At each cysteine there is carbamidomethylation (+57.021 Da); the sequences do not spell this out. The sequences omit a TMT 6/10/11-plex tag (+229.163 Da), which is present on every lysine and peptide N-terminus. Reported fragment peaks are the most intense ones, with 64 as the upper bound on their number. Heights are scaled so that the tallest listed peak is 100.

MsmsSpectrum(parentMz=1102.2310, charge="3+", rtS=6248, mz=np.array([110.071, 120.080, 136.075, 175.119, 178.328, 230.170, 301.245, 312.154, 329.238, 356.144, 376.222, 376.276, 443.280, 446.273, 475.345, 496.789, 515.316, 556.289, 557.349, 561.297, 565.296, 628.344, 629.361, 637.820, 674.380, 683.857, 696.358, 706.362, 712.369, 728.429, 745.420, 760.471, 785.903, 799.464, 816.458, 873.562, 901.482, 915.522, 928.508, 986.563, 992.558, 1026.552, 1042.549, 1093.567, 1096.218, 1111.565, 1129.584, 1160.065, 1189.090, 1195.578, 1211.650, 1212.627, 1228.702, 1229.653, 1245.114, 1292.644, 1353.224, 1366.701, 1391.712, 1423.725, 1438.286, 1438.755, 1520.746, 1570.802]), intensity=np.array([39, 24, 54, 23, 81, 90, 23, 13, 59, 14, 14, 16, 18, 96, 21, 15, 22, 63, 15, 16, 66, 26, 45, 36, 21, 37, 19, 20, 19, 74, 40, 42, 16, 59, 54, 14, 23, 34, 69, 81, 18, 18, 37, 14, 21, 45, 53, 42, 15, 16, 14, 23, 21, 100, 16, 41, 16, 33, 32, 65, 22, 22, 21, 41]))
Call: VWNVAENSYVETLFGHQDAVAALDALSR
ID confidence: 99%
Modifications: only the fixed ones | Elemental formula: C145[13C]4H227N38[15N]O46 | Explained intensity: 71% | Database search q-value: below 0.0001 | Protein's organism: Homo sapiens | Neutral mass: 3303.671 Da | Residues the ladder does not order: T12-L13, Q17-D18, A25-S27
Explained peaks: y12 (1229.653), y4 (446.273), intact tag (230.170), y10 (986.563), b4 (728.429), b6 (928.508), y14 (1423.725), b5 (799.464), b1 (329.238), Imm-Y (136.075), y8 (816.458), b8 (1129.584), b8-H2O (1111.565), b3 (629.361), b18^2 (1160.065), b9 (1292.644), y15 (1570.802), y7 (745.420), Imm-H (110.071), y13^2 (683.857), b7 (1042.549), y9 (915.522), y13 (1366.701), b10 (1391.712), Imm-F (120.080), y12-NH3 (1212.627), a1 (301.245), y1 (175.119), b2 (515.316), y6 (674.380), b11 (1520.746), prec-H2O^3 (1096.218), y14^2 (712.369), y15^2 (785.903), y5 (561.297), b19^2 (1195.578), b20^2 (1245.114), y22^2 (1189.090), y12-H2O (1211.650)

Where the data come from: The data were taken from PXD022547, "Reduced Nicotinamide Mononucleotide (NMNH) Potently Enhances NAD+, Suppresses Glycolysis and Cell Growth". The sample was sourced from Homo sapiens. Conditions of this sample: material: cultured cells. Cleaved with trypsin. The mass spectrometer used was Orbitrap Fusion Lumos, with HCD as the fragmentation method.